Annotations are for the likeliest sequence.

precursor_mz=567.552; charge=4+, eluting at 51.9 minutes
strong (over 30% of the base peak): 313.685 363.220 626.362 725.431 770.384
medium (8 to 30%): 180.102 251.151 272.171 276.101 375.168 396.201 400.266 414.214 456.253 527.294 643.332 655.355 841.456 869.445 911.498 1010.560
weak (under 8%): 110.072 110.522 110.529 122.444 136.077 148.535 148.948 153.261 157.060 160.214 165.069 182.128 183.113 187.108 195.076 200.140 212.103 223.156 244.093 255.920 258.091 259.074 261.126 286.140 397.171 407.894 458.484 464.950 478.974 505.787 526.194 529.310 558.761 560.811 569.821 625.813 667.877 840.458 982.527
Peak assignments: y2 +PR (272.171), y3 +K (400.266), y4 +E (529.310), y5 +P (626.362), y5++ (313.685), y6 +V (725.431), y6++ (363.220), y7 +D (840.458), y8 +A (911.498), y8++ (456.253), y9 +V (1010.560), y9++ (505.787), y10++ +Q (569.821), y11++ +M(ox) (643.332), b2 +HL (251.151), b3 +Y (414.214), b4 +L (527.294), b5 +Q (655.355), b6 +D (770.384), b7 +V (869.445), b8 +I (982.527), y10-H2O++ (560.811), b3-H2O (396.201), a2 (223.156), a7 (841.456), int. QD (244.093), int. IM(ox) (261.126), int. M(ox)Q (276.101), int. VAD (286.140), int. M(ox)QV (375.168), Imm-H (110.072), Imm-Y (136.077)
Best candidate: HLYLQDVIM(ox)QVADVPEKPR (confidence 0.99)
Mods: oxidation on M9
Molecular formula: C101H163N27O30S
Calculated monoisotopic mass: 2266.1780 Da
Explained intensity: 84%
Bond coverage: 16 of 18
Observed mass: 2266.179 Da

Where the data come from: The material is from Homo sapiens. Digestion protease: trypsin. For these spectra the fragmentation method was HCD.